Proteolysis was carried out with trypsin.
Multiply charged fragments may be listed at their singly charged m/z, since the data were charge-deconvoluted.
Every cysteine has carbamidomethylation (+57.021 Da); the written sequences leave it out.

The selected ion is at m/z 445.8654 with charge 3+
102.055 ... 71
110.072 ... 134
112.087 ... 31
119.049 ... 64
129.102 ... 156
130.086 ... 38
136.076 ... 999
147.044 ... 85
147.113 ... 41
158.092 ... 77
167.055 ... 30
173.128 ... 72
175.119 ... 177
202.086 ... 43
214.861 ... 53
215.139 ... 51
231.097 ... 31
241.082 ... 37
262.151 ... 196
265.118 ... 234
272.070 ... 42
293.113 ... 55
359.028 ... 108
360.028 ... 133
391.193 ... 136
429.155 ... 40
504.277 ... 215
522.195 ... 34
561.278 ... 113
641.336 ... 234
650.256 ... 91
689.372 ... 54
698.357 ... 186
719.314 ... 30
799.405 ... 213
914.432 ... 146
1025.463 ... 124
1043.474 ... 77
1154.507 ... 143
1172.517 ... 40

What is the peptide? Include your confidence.
YEEDTGHLESR
Conf.: 0.99

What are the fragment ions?
m/z 102.055: immonium E
m/z 110.072: immonium H
m/z 112.087: immonium R-NH3
m/z 136.076: immonium Y
m/z 158.092: y1-NH3
m/z 175.119: y1
m/z 262.151: y2
m/z 265.118: a2
m/z 293.113: b2
m/z 391.193: y3
m/z 504.277: y4
m/z 641.336: y5
m/z 698.357: y6
m/z 799.405: y7
m/z 914.432: y8
m/z 1025.463: y9-H2O
m/z 1043.474: y9
m/z 1154.507: y10-H2O
m/z 1172.517: y10